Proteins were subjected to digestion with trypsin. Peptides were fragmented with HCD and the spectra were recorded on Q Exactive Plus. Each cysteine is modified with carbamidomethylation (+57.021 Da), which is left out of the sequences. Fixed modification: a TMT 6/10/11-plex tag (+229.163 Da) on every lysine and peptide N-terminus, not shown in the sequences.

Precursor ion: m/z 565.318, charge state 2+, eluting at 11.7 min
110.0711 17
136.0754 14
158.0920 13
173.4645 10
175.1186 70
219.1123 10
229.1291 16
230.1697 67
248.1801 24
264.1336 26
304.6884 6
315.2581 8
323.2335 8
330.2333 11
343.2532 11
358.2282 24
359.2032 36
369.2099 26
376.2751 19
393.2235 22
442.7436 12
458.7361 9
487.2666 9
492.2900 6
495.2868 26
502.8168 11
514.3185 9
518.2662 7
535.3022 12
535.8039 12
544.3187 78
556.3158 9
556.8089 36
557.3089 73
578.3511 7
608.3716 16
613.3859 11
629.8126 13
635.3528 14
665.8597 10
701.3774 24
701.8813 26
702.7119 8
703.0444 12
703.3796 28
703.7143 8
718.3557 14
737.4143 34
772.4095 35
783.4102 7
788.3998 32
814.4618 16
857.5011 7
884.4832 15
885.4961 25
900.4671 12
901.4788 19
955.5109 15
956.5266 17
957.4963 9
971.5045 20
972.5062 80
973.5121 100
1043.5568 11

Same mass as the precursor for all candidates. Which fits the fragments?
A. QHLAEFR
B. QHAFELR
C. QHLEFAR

C, sequence QHLEFAR. Matches (b and y ions) = 7 for A, 6 for B and 12 for C.

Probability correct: 0.99
Peak assignments:
* 175.1186 = y1 +R
* 393.2235 = y3 +FA
* 635.3528 = y5 +LE
* 772.4095 = y6 +H
* 358.2282 = b1 +Q
* 495.2868 = b2 +H
* 608.3716 = b3 +L
* 737.4143 = b4 +E
* 369.2099 = b4^2
* 884.4832 = b5 +F
* 442.7436 = b5^2
* 955.5109 = b6 +A
* 158.0920 = y1-NH3
* 229.1291 = y2-NH3
* 330.2333 = a1
* 556.3158 = parent-H2O^2
* 556.8089 = parent-NH3^2
* 110.0711 = immonium H
* 230.1697 = intact tag